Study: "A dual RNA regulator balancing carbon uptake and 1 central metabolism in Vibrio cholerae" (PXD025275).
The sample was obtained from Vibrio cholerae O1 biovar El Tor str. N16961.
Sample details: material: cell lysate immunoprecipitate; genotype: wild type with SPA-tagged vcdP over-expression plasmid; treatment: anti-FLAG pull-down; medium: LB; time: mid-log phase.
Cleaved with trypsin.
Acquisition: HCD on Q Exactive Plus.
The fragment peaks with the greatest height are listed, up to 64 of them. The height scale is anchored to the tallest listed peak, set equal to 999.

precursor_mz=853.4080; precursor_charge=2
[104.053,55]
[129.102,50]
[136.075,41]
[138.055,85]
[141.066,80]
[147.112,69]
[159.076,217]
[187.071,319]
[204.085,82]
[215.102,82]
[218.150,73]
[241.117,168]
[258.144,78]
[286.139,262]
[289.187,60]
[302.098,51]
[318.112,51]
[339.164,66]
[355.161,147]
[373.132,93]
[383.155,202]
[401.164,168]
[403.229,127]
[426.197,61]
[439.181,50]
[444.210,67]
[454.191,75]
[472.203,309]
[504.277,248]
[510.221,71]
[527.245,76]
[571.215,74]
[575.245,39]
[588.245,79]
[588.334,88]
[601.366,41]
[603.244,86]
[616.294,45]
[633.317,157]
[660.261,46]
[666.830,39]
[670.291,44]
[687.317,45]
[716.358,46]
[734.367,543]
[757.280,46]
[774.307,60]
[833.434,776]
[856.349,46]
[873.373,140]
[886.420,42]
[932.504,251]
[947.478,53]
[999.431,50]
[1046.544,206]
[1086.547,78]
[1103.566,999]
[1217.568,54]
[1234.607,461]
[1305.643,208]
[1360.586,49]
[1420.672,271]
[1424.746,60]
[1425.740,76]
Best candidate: N[Deamidated]AVDAMGNVVTETNAAK (prob. 99%)
PTMs: deamidation on N1
Matched intensity: 79%
Bond coverage: 15 of 16
From protein: Outer membrane protein U (ompU, P0C6Q6)
Location: 181-197
Species: Vibrio cholerae
Observed mass: 1704.801 Da
Order not shown by the fragments: N1-A2
Assignments: 1103.566 is y11; 833.434 is y8; 734.367 is y7; 1234.607 is y12; 187.071 is b2; 472.203 is b5; 1420.672 is y14; 286.139 is b3; 932.504 is y9; 504.277 is y5; 159.076 is a2; 1305.643 is y13; 1046.544 is y10; 383.155 is b4-H2O; 401.164 is b4; 633.317 is y6; 873.373 is b9; 403.229 is y4; 603.244 is b6; 215.102 is int. VD; 258.144 is a3; 1086.547 is y11-NH3; 454.191 is b5-H2O; 218.150 is y2; 147.112 is y1; 444.210 is a5; 289.187 is y3; 774.307 is b8; 104.053 is Imm-M; 318.112 is int. DAM; 129.102 is y1-H2O; 856.349 is b9-NH3; 757.280 is b8-NH3; 660.261 is b7; 716.358 is y7-H2O; 616.294 is y6-NH3; 575.245 is a6